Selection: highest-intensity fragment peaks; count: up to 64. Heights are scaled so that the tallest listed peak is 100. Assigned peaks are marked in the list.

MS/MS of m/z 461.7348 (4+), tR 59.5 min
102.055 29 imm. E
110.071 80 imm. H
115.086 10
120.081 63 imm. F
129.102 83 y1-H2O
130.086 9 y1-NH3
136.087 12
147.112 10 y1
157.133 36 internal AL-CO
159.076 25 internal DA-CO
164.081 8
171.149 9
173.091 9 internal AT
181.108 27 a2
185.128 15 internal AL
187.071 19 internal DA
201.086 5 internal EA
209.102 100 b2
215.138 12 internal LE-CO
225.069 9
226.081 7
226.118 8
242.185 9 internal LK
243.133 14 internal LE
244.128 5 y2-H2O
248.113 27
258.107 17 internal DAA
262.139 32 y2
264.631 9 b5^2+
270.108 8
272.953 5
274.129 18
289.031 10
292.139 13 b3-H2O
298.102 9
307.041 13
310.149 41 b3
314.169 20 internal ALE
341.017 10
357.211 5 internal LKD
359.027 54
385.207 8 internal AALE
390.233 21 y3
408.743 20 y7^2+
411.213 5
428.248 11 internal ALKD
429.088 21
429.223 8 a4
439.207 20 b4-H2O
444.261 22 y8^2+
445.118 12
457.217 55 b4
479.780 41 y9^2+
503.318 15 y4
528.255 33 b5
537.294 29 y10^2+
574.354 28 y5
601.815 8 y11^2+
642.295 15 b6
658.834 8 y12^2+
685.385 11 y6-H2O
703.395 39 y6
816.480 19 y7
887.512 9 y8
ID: HATFANEDAALEALKDK 99%
Modified residues: none; Molecular formula: C80H126N22O28; Mass error: -0.6 ppm; Bonds covered: 15 of 16; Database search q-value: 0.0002; Observed mass: 1842.910 Da

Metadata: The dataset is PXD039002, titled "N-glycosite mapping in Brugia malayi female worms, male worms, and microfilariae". Sample origin: Brugia malayi. Conditions of this sample: material: whole worms; time: adult female; treatment: PNGase F deglycosylation in 18O water; extract: total tryptic peptides (no enrichment). The proteins underwent trypsin digestion. Instrument: Q Exactive; fragmentation: HCD.